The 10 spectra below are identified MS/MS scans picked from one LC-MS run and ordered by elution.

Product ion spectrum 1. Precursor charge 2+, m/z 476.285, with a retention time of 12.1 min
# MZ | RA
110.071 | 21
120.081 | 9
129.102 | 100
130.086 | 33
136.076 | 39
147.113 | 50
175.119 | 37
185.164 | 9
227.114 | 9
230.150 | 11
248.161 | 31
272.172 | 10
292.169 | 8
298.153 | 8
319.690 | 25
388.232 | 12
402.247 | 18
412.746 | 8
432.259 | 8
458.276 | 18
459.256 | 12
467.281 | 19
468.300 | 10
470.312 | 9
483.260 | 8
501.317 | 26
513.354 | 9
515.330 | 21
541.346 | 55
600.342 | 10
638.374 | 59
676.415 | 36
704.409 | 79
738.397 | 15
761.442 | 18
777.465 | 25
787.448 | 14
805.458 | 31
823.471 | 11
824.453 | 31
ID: SRILAYTK
Conf.: very strong, 99%
Calculated mass: 950.5549 Da | Matched intensity: 57% | Measured neutral mass: 950.555 Da
Fragment annotation: 129.10: y1-H2O, 130.09: y1-NH3, 136.08: imm Y, 147.11: y1, 227.11: b2-NH3, 230.15: y2-H2O, 248.16: y2, 467.28: p-H2O++, 470.31: b4, 513.35: a5, 541.35: b5, 676.42: a6, 704.41: b6, 777.47: a7, 787.45: b7-H2O, 805.46: b7

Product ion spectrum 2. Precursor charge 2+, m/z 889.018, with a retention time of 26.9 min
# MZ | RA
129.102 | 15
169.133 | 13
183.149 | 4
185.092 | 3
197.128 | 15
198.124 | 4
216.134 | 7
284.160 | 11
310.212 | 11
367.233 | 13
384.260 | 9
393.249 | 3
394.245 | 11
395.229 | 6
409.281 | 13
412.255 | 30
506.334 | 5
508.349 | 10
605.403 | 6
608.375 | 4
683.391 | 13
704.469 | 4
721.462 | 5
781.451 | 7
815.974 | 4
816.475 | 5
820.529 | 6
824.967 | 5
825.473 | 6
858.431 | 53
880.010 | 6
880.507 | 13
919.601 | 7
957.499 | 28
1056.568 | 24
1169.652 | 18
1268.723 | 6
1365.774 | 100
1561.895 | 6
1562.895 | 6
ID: KSPVPVLVVPVTREEQ
Conf.: very strong, 99%
Calculated mass: 1776.0145 Da | Matched intensity: 93% | Measured neutral mass: 1776.021 Da
Fragment annotation: 169.13: internal-PV-CO, 185.09: internal-SP, 197.13: internal-PV, 198.12: b2-H2O, 216.13: b2, 284.16: internal-SPV, 310.21: internal-PVL, 384.26: a4, 393.25: internal-PVPV, 394.25: b4-H2O, 395.23: b4-NH3, 409.28: internal-VPVL, 412.26: b4, 506.33: internal-PVPVL, 508.35: internal-PVLVV, 605.40: internal-PVPVLV, 608.38: b6, 683.39: y12++, 721.46: b7, 781.45: y14++, 815.97: b15++, 816.48: b15++ M+1, 820.53: b8, 824.97: y15++, 825.47: y15++ M+1, 858.43: y7, 880.01: p-H2O++, 880.51: p-NH3++, 919.60: b9, 957.50: y8, 1056.57: y9, 1169.65: y10, 1268.72: y11, 1365.77: y12, 1561.90: y14, 1562.90: y14 M+1

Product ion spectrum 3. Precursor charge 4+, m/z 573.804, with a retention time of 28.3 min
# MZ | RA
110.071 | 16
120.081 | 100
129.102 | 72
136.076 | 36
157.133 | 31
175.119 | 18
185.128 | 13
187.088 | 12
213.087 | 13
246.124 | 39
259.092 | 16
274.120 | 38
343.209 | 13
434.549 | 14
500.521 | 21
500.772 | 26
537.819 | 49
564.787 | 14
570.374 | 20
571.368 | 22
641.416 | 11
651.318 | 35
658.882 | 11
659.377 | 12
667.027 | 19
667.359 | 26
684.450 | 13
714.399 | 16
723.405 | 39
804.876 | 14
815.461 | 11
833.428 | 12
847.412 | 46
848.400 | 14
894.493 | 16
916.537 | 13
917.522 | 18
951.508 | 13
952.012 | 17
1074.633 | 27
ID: MKVIVIYGSPNDKPFMEPAR
Conf.: strong, 90%
Calculated mass: 2291.1806 Da | Matched intensity: 32% | Measured neutral mass: 2291.187 Da
Fragment annotation: 120.08: imm F, 136.08: imm Y, 175.12: y1, 343.21: y3, 434.55: y11+++, 571.37: b5, 651.32: y11++, 684.45: b6, 804.88: y14++, 847.41: y7

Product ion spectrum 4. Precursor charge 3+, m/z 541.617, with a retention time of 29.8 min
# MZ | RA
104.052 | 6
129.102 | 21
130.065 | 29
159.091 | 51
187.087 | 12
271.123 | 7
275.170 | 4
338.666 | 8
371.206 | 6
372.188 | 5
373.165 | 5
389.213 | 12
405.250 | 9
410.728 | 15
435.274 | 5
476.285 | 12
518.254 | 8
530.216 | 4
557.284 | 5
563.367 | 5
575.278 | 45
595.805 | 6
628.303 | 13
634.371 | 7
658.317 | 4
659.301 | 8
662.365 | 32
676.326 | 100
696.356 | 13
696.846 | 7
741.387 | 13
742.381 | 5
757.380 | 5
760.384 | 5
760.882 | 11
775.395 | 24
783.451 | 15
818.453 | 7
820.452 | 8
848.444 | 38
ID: KYIAWWVTGENQK
Conf.: very strong, 99%
Calculated mass: 1621.8253 Da | Matched intensity: 70% | Measured neutral mass: 1621.829 Da
Fragment annotation: 129.10: y1-H2O, 159.09: imm W, 275.17: y2, 338.67: y6++, 371.21: y3-H2O, 372.19: y3-NH3, 373.17: internal-WW, 389.21: y3, 405.25: b3, 476.29: b4, 518.25: y4, 557.28: internal-IAWW, 575.28: y5, 634.37: a5, 658.32: y6-H2O, 659.30: y6-NH3, 662.37: b5, 676.33: y6, 757.38: y7-H2O, 775.40: y7, 820.45: a6, 848.44: b6
Further peaks fit a co-eluting peptide: NRLDELVGYKFIR/3 at m/z 541.64, with 435.27: y3, 563.37: y4, 628.30: b5, 741.39: b6, 783.45: y6

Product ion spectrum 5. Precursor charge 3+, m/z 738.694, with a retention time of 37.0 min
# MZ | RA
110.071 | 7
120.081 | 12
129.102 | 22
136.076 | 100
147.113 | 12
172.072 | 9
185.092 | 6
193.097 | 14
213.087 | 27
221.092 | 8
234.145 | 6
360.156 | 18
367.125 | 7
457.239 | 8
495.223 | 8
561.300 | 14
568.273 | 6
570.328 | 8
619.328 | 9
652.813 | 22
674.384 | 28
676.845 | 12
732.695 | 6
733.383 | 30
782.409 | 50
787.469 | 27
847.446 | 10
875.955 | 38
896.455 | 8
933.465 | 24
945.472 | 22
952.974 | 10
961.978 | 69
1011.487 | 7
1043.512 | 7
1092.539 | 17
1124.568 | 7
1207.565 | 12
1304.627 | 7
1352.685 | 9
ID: AGYGDGEVLDLIDRTAGYNSK
Conf.: very strong, 99%
Calculated mass: 2213.0600 Da | Matched intensity: 57% | Measured neutral mass: 2213.060 Da
Fragment annotation: 129.10: y1-H2O, 136.08: imm Y, 147.11: y1, 193.10: internal-GY-CO, 221.09: internal-GY, 234.15: y2, 568.27: y5, 619.33: y11++, 676.85: y12++, 732.70: p-H2O+++, 733.38: y13++, 847.45: y15++, 875.96: y16++, 896.46: y8, 933.47: y17++, 952.97: y18-H2O++, 961.98: y18++, 1011.49: y9, 1043.51: y19++, 1124.57: y10, 1352.69: y12

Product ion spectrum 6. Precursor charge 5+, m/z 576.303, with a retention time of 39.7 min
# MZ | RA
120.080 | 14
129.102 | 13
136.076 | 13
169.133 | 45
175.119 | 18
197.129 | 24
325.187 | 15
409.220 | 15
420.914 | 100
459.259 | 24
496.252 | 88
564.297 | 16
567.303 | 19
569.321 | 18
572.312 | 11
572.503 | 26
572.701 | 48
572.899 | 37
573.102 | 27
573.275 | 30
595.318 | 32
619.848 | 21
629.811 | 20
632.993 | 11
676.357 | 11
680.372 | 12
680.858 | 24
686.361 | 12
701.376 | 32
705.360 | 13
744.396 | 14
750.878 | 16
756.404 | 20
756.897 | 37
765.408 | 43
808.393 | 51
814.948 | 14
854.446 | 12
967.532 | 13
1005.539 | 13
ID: DGTPLTARDLFYTKKEFADLVSYAR
Conf.: strong, 90%
Calculated mass: 2876.4709 Da | Matched intensity: 31% | Measured neutral mass: 2876.479 Da
Fragment annotation: 120.08: imm F, 136.08: imm Y, 175.12: y1, 409.22: y3, 496.25: y4, 564.30: y14+++, 572.70: p-H2O^5, 572.90: p-NH3^5, 573.10: p-NH3^5 M+1, 595.32: y5, 854.45: b15++

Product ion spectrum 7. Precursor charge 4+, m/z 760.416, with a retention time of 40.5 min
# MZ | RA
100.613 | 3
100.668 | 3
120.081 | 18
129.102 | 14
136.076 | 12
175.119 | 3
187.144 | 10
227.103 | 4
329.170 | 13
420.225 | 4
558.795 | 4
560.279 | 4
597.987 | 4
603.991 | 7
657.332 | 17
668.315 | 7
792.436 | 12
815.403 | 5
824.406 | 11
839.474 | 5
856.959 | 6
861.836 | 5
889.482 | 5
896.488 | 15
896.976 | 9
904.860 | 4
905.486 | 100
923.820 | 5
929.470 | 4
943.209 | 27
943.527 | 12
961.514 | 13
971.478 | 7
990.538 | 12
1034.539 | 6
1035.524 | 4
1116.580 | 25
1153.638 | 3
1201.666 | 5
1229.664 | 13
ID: GVIVRAQDGYGLPEWIRISIGTPAENAR
Conf.: strong, 90%
Calculated mass: 3037.6098 Da | Matched intensity: 69% | Measured neutral mass: 3037.635 Da
Fragment annotation: 129.10: a2, 136.08: imm Y, 175.12: y1, 227.10: internal-PE, 329.17: y6++, 558.80: b11++, 560.28: y5, 603.99: y16+++, 657.33: y6, 792.44: y14++, 815.40: y8, 839.47: b8, 856.96: y15++, 896.49: b9, 896.98: y16-NH3++, 905.49: y16++, 923.82: y25+++, 961.51: y26+++, 990.54: y18++, 1116.58: b11, 1201.67: a12, 1229.66: b12

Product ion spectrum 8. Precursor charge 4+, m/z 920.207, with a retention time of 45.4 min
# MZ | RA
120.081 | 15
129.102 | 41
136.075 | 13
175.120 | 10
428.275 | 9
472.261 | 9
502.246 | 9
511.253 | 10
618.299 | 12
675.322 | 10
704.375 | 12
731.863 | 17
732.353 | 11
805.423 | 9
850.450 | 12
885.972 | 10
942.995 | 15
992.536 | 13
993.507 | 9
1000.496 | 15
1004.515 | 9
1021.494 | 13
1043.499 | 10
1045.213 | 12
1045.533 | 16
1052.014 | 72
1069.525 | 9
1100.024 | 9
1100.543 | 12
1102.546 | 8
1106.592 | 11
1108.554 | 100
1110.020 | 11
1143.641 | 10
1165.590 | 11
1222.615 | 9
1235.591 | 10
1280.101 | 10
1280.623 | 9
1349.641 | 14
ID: TARDFLTDTVDNIICDNAETTEHMRAIAGKISR
Conf.: strong, 90%
Calculated mass: 3676.7937 Da | Matched intensity: 64% | Measured neutral mass: 3676.799 Da
Fragment annotation: 120.08: imm F, 175.12: y1, 502.25: b9-H2O++, 511.25: b9++, 618.30: b11++, 675.32: b12++, 704.38: b6, 731.86: b13++, 805.42: b7, 850.45: y15++, 885.97: y16++, 943.00: y17++, 993.51: a9, 1000.50: y18++, 1021.49: b9, 1043.50: y19-NH3++, 1052.01: y19++, 1100.02: y20-NH3++, 1102.55: b10-H2O, 1108.55: y20++, 1235.59: b11, 1349.64: b12

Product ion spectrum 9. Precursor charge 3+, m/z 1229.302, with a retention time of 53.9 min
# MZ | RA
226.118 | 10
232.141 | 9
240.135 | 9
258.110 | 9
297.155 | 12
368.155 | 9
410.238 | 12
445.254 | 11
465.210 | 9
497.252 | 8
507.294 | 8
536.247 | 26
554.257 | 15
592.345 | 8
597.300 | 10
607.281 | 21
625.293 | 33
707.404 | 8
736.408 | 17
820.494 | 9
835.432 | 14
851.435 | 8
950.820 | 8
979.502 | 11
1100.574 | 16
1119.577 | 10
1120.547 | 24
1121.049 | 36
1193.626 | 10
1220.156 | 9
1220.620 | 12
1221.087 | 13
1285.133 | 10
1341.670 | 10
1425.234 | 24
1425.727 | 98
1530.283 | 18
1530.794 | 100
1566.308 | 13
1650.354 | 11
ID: EGAAGPAAPIPALQSLPLTSCPICSFTLQDYKNVGR
Conf.: strong, 90%
Calculated mass: 3684.8644 Da | Matched intensity: 36% | Measured neutral mass: 3684.884 Da
Fragment annotation: 226.12: internal-AGP, 232.14: y2, 240.14: internal-PAA, 258.11: b3, 297.16: internal-AAGP, 368.16: b5-H2O, 410.24: internal-PALQ, 445.25: y4, 465.21: b6-H2O, 536.25: b7-H2O, 554.26: b7, 597.30: a8, 607.28: b8-H2O, 625.29: b8, 736.41: y6, 835.43: b10, 851.44: y7, 979.50: y8, 1193.63: y10

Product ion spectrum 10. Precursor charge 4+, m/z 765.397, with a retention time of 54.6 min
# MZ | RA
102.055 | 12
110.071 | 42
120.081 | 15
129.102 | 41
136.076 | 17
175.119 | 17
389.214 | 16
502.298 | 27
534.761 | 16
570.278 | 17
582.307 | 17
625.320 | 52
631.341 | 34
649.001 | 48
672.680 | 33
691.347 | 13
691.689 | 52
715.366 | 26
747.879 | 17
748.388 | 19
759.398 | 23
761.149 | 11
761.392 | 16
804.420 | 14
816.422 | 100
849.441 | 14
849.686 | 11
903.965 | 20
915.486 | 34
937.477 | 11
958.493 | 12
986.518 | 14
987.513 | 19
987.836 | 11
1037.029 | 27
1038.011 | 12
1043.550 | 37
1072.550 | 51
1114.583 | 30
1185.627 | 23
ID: VSLDKQMEHAIELLHEAAGAVGQELVDR
Conf.: very strong, 99%
Calculated mass: 3057.5553 Da | Matched intensity: 85% | Measured neutral mass: 3057.559 Da
Fragment annotation: 102.06: imm E, 110.07: imm H, 175.12: y1, 389.21: y3, 502.30: y4, 534.76: b9++, 570.28: b10++, 582.31: b15+++, 625.32: b16+++, 631.34: y5, 649.00: b17+++, 672.68: b18+++, 691.35: b12++, 691.69: b19+++, 715.37: b20+++, 747.88: b13++, 748.39: b21+++, 759.40: y6, 761.15: p-NH3++++, 804.42: b14++, 816.42: y7, 903.97: y17++, 915.49: y8, 937.48: b16++, 986.52: y9, 987.51: y19-NH3++, 1037.03: b19++, 1043.55: y10, 1072.55: b20++, 1114.58: y11, 1185.63: y12

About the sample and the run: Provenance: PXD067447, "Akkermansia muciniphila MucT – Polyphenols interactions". The sample derives from Akkermansia muciniphila ATCC BAA-835. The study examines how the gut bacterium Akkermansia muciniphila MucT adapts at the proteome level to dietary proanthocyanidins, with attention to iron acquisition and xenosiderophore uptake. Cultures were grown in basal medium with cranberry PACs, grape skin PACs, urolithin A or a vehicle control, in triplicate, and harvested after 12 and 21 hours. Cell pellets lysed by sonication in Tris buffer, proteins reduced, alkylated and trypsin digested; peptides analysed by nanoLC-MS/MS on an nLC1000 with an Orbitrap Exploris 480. Recorded for this sample: strain: MucT (ATCC BAA-835); material: cells; medium: basal medium; treatment: vehicle control; time: 21 h. Protease: trypsin. Fragmentation: HCD; instrument: Orbitrap Exploris 480.